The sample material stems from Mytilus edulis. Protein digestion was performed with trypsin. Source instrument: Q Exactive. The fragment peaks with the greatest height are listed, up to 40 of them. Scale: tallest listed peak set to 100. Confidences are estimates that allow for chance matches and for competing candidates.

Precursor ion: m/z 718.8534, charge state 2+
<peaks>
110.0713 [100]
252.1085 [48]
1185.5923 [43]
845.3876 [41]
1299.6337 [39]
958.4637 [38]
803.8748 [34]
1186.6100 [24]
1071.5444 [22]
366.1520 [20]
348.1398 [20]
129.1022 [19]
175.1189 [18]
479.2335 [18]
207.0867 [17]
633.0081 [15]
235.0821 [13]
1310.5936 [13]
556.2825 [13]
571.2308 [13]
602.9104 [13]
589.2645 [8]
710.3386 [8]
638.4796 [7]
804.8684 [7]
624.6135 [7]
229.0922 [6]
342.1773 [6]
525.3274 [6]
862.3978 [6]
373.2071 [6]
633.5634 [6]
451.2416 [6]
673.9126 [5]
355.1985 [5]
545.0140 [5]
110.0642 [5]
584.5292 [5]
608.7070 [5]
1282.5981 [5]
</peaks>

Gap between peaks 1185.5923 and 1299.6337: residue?
It works out to 114.0414, which fits asparagine (N) (residue mass 114.0429).

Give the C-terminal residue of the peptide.
It is arginine (R).

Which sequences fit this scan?
HNNLIQQGNNER
Posterior probability: 99%

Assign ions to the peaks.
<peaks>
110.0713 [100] imm(H)
252.1085 [48] b2
1185.5923 [43] y10
845.3876 [41] y7
1299.6337 [39] y11
958.4637 [38] y8
803.8748 [34] unassigned
1186.6100 [24] unassigned
1071.5444 [22] y9
366.1520 [20] b3
348.1398 [20] b3-18
129.1022 [19] unassigned
175.1189 [18] y1
479.2335 [18] b4
207.0867 [17] unassigned
633.0081 [15] unassigned
235.0821 [13] b2-17
1310.5936 [13] unassigned
556.2825 [13] unassigned
571.2308 [13] unassigned
602.9104 [13] unassigned
589.2645 [8] y5
710.3386 [8] parent-17^2
638.4796 [7] unassigned
804.8684 [7] unassigned
624.6135 [7] unassigned
229.0922 [6] int. NN
342.1773 [6] int. NNL
525.3274 [6] unassigned
862.3978 [6] unassigned
373.2071 [6] unassigned
633.5634 [6] unassigned
451.2416 [6] a4
673.9126 [5] unassigned
355.1985 [5] unassigned
545.0140 [5] unassigned
110.0642 [5] unassigned
584.5292 [5] unassigned
608.7070 [5] unassigned
1282.5981 [5] y11-17
</peaks>

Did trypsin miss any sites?
It has none.